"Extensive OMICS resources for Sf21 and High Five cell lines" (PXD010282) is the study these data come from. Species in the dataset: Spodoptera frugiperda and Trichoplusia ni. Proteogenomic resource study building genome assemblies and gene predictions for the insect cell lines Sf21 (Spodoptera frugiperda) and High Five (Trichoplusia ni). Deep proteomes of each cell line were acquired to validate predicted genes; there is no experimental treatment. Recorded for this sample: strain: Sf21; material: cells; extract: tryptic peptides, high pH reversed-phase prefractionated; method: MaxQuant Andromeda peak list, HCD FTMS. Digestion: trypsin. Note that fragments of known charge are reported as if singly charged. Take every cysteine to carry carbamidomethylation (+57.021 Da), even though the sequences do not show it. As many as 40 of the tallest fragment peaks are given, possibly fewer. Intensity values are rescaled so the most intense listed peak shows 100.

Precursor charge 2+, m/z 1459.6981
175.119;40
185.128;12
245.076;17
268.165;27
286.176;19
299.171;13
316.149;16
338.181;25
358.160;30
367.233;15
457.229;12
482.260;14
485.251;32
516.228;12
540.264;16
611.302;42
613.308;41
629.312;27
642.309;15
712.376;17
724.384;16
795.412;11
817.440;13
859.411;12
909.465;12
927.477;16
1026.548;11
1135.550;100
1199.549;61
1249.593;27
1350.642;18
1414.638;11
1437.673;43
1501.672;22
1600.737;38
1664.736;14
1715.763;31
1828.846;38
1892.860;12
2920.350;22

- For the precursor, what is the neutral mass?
  The neutral mass is 2917.382 Da, from (m/z − 1.00728) × 2.

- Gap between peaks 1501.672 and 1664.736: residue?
  The step is 163.064; tyrosine (Y) has residue mass 163.063 and matches it.

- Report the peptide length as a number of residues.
  It has 25 residues.

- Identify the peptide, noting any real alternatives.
  - IATVDELGQVLDYSTNPNEM[Oxidation]VQFYR (prob. 0.99)

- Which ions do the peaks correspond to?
  1135.550	y9-CH4SO+
1199.549	y9+
1437.673	y12-CH4SO+
611.302	b6-H2O+
613.308	y4+
175.119	y1+
1828.846	y15-CH4SO+
1600.737	y13-CH4SO+
485.251	y3+
1715.763	y14-CH4SO+
358.160	int(DEL)
1249.593	y10-CH4SO+
629.312	b6+
268.165	b3-H2O+
338.181	y2+
1501.672	y12+
286.176	b3+
1350.642	y11-CH4SO+
712.376	y5+
245.076	int(DE)
316.149	int(TVD)
927.477	b9+
724.384	b7-H2O+
367.233	b4-H2O+
1664.736	y13+
482.260	b5-H2O+
299.171	int(LGQ)
909.465	b9-H2O+
185.128	b2+
859.411	y6+
457.229	int(VDEL)
1892.860	y15+
795.412	y6-CH4SO+
1414.638	y11+
1026.548	b10+

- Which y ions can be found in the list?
  y1, y2, y3, y4, y5, y6, y9, y11, y12, y13 and y15.

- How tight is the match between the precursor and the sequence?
  Computed m/z 1459.6975, giving +0.4 ppm error.

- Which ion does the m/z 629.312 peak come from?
  m/z 629.312 represents b6+, namely the first 6 residues (IATVDE), charge 1+.

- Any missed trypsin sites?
  None.